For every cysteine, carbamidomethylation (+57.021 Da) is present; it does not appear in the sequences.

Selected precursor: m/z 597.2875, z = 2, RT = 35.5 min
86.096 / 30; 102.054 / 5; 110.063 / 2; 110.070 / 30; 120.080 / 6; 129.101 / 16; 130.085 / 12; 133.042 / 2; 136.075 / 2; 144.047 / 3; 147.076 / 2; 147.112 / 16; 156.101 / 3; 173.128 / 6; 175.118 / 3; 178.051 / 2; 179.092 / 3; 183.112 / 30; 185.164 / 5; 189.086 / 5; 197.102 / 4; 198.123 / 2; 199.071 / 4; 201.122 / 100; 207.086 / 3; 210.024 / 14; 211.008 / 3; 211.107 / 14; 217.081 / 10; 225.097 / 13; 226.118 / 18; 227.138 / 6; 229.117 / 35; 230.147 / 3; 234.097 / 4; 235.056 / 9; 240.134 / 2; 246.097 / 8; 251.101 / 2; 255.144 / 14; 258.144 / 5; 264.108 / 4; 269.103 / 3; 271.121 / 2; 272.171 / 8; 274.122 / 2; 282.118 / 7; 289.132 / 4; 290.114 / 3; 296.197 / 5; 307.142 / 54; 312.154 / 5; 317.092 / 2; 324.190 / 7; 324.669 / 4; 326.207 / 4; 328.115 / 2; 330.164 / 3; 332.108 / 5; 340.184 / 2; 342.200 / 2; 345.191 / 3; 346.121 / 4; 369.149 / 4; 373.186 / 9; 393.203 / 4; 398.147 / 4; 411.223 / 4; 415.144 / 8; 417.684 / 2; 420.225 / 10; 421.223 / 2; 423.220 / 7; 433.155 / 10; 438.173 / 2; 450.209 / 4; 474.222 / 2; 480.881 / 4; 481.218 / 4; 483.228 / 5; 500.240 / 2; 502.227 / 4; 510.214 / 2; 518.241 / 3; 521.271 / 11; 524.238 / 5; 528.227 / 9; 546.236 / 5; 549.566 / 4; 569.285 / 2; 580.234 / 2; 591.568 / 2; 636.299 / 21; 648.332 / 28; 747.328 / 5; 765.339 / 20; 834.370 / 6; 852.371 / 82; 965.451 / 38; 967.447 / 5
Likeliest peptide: EVISEDTICK
Confidence in the match: very strong
Other candidates: none in contention
Molecular formula: C49H84N12O20S | Theoretical neutral mass: 1192.5646 Da | Error: -3.4 ppm | Explained intensity: 59% | Bonds covered: 8 of 9 | Measured neutral mass: 1192.560 Da | Cleavage: one end was not made by the enzyme
Peak assignments:
201.12: a2
852.37: y7
307.14: y2
965.45: y8
229.12: b2
86.10: imm L/I
636.30: y5
765.34: y6
147.11: y1
129.10: y1-18
211.11: b2-18
130.09: y1-17
521.27: y4
420.23: y3
433.16: internal SEDT
217.08: internal SE
324.19: b3-18
102.05: a1
312.15: internal ISE-18
332.11: internal SED
189.09: internal SE-28
483.23: y8^2
747.33: y6-18
289.13: y2-18
346.12: internal EDT
199.07: internal SE-18
411.22: b4-18
290.11: y2-17
330.16: internal ISE
474.22: y8-18^2
417.68: y7-18^2
274.12: internal IC
133.04: imm C(cam)
342.20: b3

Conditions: The sample was taken from Methanococcus maripaludis. Conditions of this sample: material: Strep-Tactin affinity-purified protein complexes. The protease used was trypsin. The spectra were recorded on Orbitrap Fusion Lumos.